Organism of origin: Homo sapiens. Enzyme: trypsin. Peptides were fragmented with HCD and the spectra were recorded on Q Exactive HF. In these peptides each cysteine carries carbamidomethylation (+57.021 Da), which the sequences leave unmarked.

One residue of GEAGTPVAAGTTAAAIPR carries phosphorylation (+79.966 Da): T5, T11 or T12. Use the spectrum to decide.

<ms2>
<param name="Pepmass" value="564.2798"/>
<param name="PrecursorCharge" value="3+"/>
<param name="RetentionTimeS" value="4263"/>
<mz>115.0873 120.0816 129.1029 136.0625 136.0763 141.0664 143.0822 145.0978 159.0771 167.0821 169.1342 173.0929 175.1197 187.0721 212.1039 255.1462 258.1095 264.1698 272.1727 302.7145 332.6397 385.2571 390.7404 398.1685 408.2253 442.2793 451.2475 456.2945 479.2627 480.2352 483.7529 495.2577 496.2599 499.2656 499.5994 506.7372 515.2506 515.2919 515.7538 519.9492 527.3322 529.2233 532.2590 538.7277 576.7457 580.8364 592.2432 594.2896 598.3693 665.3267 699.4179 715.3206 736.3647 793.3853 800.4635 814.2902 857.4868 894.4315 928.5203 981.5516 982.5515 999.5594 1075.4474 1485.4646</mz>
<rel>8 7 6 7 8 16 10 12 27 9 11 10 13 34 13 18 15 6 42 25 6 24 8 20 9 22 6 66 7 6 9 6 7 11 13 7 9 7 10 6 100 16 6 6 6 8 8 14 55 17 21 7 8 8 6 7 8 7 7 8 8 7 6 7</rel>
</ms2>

The modification sits at T5, so the peptide is GEAGT[Phospho]PVAAGTTAAAIPR. Fits T5, not T11: y9 at 857.4868, y10 at 928.5203 and y11 at 999.5594. y7 at 699.4179, y9 at 857.4868 and y10 at 928.5203: consistent with T5, not with T12.

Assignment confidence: 99%
Ions assigned: 115.0873 -> int. AA-CO; 143.0822 -> int. AA; 145.0978 -> int. TA-CO; 159.0771 -> a2; 173.0929 -> int. TA; 175.1197 -> y1; 187.0721 -> b2; 255.1462 -> y2-NH3; 258.1095 -> b3; 264.1698 -> y5^2+; 272.1727 -> y2; 385.2571 -> y3; 398.1685 -> b5-H3PO4; 456.2945 -> y4; 527.3322 -> y5; 594.2896 -> b7-H3PO4; 598.3693 -> y6; 665.3267 -> b8-H3PO4; 699.4179 -> y7; 736.3647 -> b9-H3PO4; 793.3853 -> b10-H3PO4; 800.4635 -> y8; 857.4868 -> y9; 894.4315 -> b11-H3PO4; 928.5203 -> y10; 981.5516 -> y11-H2O; 982.5515 -> y11-H2O isotope; 999.5594 -> y11; 1075.4474 -> b12-H2O